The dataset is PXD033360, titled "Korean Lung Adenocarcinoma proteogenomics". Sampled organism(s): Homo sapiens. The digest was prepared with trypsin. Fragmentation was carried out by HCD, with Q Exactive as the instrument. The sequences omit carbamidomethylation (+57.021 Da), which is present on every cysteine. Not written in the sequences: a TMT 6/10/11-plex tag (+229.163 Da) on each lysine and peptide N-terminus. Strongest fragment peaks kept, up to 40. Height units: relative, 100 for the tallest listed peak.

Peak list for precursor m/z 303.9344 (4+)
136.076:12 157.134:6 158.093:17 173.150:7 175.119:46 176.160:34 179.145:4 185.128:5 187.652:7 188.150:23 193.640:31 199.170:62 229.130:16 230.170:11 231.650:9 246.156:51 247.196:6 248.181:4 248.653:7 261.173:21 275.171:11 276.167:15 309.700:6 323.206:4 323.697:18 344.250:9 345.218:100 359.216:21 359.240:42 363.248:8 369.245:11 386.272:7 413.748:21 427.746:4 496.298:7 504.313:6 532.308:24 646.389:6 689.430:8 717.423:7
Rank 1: RYPAHLAR, 0.99
PTMs: only the fixed ones | Molecular formula: C52[13C]4H90N17[15N]O12 | Monoisotopic mass: 1211.7090 Da | Intensity explained: 50% | Protein match: dCTP pyrophosphatase 1 (DCTPP1, Q9H773) | Protein's organism: Homo sapiens | Measured neutral mass: 1211.708 Da | Residues the ladder does not order: none
Matched peaks:
- 136.076: Y immonium
- 157.134: int(LA-CO)
- 158.093: y1-NH3
- 175.119: y1
- 185.128: int(LA)
- 193.640: b1++
- 229.130: y2-NH3
- 230.170: whole tag
- 246.156: y2
- 248.653: y4++
- 275.171: b2++
- 323.697: b3++
- 359.216: b4++
- 359.240: y3
- 386.272: b1
- 427.746: b5++
- 496.298: y4
- 532.308: b2-NH3
- 646.389: b3
- 689.430: a4
- 717.423: b4